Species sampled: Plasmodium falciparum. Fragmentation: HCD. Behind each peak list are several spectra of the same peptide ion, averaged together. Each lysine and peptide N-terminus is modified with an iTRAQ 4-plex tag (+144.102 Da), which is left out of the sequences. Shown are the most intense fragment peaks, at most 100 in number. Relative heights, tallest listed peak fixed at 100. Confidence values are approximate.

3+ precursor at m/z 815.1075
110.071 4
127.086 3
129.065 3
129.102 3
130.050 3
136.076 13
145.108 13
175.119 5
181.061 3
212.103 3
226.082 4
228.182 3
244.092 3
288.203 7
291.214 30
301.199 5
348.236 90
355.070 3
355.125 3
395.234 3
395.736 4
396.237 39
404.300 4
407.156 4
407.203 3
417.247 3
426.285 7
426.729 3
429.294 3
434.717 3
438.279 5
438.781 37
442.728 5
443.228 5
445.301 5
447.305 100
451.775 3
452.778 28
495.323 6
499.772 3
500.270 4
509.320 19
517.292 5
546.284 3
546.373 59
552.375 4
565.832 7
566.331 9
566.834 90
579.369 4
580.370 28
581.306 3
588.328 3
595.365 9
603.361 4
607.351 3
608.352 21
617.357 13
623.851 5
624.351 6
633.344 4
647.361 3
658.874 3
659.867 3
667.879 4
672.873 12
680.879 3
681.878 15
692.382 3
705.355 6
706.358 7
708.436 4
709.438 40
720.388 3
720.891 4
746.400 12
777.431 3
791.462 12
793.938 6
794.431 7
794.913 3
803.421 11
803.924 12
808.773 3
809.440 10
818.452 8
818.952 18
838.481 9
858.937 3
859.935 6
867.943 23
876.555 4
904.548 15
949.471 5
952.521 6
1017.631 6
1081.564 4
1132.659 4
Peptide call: YKPNILDTEENEYVVGK
ID confidence: almost certain, 99%
PTMs: only the fixed ones; Molecular formula: C102[13C]9H175N24[15N]3O34; Calculated mass: 2442.3008 Da; Explained intensity: 72%; Cleavages seen: 14 of 16; Residues the ladder does not order: Y1-K2, P3-N4
Peaks accounted for: 291.214: y1 +K; 348.236: y2 +G; 447.305: y3 +V; 546.373: y4 +V; 709.438: y5 +Y; 838.481: y6 +E; 952.521: y7 +N; 1081.564: y8 +E; 580.370: b2 +YK; 791.462: b4 +PN; 396.237: b4^2+; 904.548: b5 +I; 452.778: b5^2+; 1017.631: b6 +L; 509.320: b6^2+; 1132.659: b7 +D; 566.834: b7^2+; 617.357: b8^2+ +T; 681.878: b9^2+ +E; 746.400: b10^2+ +E; 803.421: b11^2+ +N; 867.943: b12^2+ +E; 949.471: b13^2+ +Y; 429.294: y3-H2O; 608.352: b8-H2O^2+; 672.873: b9-H2O^2+; 794.913: b11-NH3^2+; 858.937: b12-H2O^2+; 552.375: a2; 876.555: a5; 809.440: precursor-NH3^3+; 212.103: int(PN); 226.082: int(EN-H2O); 244.092: int(EN); 407.156: int(NEY); 136.076: imm(Y); 145.108: intact tag; 803.924: b11^2+ M+1